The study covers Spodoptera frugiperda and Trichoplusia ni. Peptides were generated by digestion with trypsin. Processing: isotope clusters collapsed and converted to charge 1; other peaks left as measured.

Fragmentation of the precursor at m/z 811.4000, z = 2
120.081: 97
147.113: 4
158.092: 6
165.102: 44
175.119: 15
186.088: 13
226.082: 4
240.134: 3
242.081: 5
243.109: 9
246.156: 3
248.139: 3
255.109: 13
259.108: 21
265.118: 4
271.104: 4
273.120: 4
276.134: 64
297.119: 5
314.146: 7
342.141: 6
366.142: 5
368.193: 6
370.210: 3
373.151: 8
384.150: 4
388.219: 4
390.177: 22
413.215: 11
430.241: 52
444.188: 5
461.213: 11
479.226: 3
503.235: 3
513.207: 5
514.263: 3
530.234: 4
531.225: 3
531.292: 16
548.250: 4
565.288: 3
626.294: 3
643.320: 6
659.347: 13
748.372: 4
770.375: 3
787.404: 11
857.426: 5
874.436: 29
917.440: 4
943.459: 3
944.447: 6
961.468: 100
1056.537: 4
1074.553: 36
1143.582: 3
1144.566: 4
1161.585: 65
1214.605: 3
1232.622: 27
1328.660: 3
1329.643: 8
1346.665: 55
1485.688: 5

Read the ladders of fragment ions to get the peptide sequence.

For the precursor at m/z 811.4000 in charge state 2+, the neutral mass is 1620.785 Da.

y ladder, read from the C-terminal end, beginning with water plus a proton (19.018):
y1 175.119: +156.101 = R
y2 246.156: +71.037 = A
y4 430.241: +184.085 = a gap, perhaps P + S
y5 531.292: +101.051 = T
y6 659.347: +128.055 = Q
y7 787.404: +128.057 = Q
y8 874.436: +87.032 = S
y9 961.468: +87.032 = S
y10 1074.553: +113.085 = L/I
y11 1161.585: +87.032 = S
y12 1232.622: +71.037 = A
y13 1346.665: +114.043 = N
Between the last y ion and the whole peptide (MH+): 275.13 = a gap, perhaps F + Q, or K + M(+15.99)

Reading from the N-terminal end, the b series starts at a proton (1.007):
b2 276.134: +275.127 = a gap, perhaps F + Q, or K + M(+15.99)
b3 390.177: +114.043 = N
b4 461.213: +71.036 = A
b5 548.250: +87.037 = S

What the steps support is <gap 275.127>NASLSSQQT<gap 184.085>AR; they leave the rest open. Mass does not tell L from I, so L stands for either.

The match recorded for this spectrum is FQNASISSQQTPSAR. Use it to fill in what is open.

FQ accounts for the 275.127 gap (calc. 275.127).
PS accounts for the 184.085 gap (calc. 184.085).
Calculated mass 1620.786 Da; observed 1620.785 Da.

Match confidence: near certain
Fragment assignments: y1 (175.119), y2 (246.156), y4 (430.241), y5 (531.292), y6 (659.347), y7 (787.404), y8 (874.436), y9 (961.468), y10 (1074.553), y11 (1161.585), y12 (1232.622), y13 (1346.665), b2 (276.134), b3 (390.177), b4 (461.213), b5 (548.250), y1-NH3 (158.092), y4-NH3 (413.215), y5-NH3 (514.263), y7-NH3 (770.375), y9-H2O (943.459), y9-NH3 (944.447), y10-H2O (1056.537), y11-H2O (1143.582), y11-NH3 (1144.566), y12-H2O (1214.605), y13-H2O (1328.660), y13-NH3 (1329.643), b2-NH3 (259.108), b3-NH3 (373.151), b4-NH3 (444.188), b5-H2O (530.234), b6-H2O (643.320), a2 (248.139), int(NA) (186.088), int(QN) (243.109), int(NAS-H2O) (255.109), int(NAS) (273.120), int(QNA) (314.146), immonium F (120.081)